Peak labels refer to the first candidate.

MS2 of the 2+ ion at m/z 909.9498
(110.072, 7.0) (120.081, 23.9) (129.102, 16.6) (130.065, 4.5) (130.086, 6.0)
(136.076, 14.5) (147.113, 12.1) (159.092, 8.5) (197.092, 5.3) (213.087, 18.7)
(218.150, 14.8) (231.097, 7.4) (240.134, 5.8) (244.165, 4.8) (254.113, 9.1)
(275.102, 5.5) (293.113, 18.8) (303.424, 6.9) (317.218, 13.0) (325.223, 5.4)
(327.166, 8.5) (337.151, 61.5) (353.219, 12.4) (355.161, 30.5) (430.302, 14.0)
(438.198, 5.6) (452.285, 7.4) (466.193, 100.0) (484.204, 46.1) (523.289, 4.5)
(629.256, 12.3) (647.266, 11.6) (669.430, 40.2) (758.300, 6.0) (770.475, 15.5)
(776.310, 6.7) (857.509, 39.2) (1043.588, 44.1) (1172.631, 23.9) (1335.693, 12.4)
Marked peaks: 129.102 is y(1)-H2O+ | 130.086 is y(1)-NH3+ | 136.076 is Y immonium | 147.113 is y(1)+ | 159.092 is W immonium | 197.092 is b(2)+ | 213.087 is int TE-H2O | 218.150 is y(2)+ | 231.097 is int TE | 240.134 is int PAA | 254.113 is b(3)+ | 275.102 is int EY-H2O | 293.113 is int EY | 317.218 is y(3)+ | 327.166 is a(4)+ | 337.151 is b(4)-H2O+ | 353.219 is int PAAL | 355.161 is b(4)+ | 430.302 is y(4)+ | 452.285 is int PAALV | 466.193 is b(5)-H2O+ | 484.204 is b(5)+ | 629.256 is b(6)-H2O+ | 647.266 is b(6)+ | 669.430 is y(7)+ | 758.300 is b(7)-H2O+ | 770.475 is y(8)+ | 776.310 is b(7)+ | 857.509 is y(9)+ | 1043.588 is y(10)+ | 1172.631 is y(11)+ | 1335.693 is y(12)+
Plausible peptides:
- VN[-17.0265]GTEYEWSTPAALVAK (75%)
- anything else (25%)
Observed mass: 1817.885 Da

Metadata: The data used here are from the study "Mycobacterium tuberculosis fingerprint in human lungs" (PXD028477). The study covers Homo sapiens and Mycobacterium tuberculosis H37Rv. Experimental condition: material: exhaled breath condensate; extract: total protein, trypsin digest. Cleaved with trypsin. MS/MS acquired on Q Exactive HF-X.